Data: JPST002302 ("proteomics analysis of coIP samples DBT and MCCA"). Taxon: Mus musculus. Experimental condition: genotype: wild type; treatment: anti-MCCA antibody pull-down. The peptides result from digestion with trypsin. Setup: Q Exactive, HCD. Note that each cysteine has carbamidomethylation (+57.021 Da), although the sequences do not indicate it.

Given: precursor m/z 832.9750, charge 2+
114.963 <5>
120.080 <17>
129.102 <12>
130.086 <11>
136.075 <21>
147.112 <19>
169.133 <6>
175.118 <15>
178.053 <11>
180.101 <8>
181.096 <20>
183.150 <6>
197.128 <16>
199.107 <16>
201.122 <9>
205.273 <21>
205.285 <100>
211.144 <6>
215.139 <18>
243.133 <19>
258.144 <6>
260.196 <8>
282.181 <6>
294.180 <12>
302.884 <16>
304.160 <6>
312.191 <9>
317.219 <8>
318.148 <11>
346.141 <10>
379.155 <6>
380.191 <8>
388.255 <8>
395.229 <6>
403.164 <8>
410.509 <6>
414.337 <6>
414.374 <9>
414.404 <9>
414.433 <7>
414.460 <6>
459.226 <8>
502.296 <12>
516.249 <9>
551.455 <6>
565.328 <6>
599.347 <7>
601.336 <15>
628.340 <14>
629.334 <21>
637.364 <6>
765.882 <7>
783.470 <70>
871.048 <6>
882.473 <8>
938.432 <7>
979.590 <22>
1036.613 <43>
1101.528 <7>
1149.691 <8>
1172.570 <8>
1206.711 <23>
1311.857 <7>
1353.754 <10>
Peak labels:
m/z 147.112: y1 +K
m/z 260.196: y2 +L
m/z 388.255: y4 +GA
m/z 502.296: y5 +N
m/z 783.470: y8 +PAI
m/z 979.590: y10 +PV
m/z 1036.613: y11 +G
m/z 1149.691: y12 +I
m/z 1206.711: y13 +G
m/z 1353.754: y14 +M[Oxidation]
m/z 199.107: b2 +PT
m/z 312.191: b3 +I
m/z 459.226: b4 +M[Oxidation]
m/z 516.249: b5 +G
m/z 629.334: b6 +I
m/z 882.473: b9 +GPV
m/z 129.102: y1-H2O
m/z 130.086: y1-NH3
m/z 181.096: b2-H2O
m/z 294.180: b3-H2O
m/z 395.229: b4-CH4SO
m/z 601.336: a6
m/z 282.181: int. PAI
m/z 318.148: int. IM[Oxidation]G
Call: PTIM[Oxidation]GIGPVPAINGALK
Match confidence: confident
Alternative assignments: none
PTMs: oxidation on M4
Molecular formula: C75H129N19O21S
Monoisotopic mass: 1663.9331 Da
Intensity explained: 45%
Backbone bonds with an ion: 11 of 16
Protein match: 3-ketoacyl-CoA thiolase, mitochondrial (Acaa2, Q8BWT1)
Protein positions: 289-305
Organism: Mus musculus
Precursor neutral mass: 1663.935 Da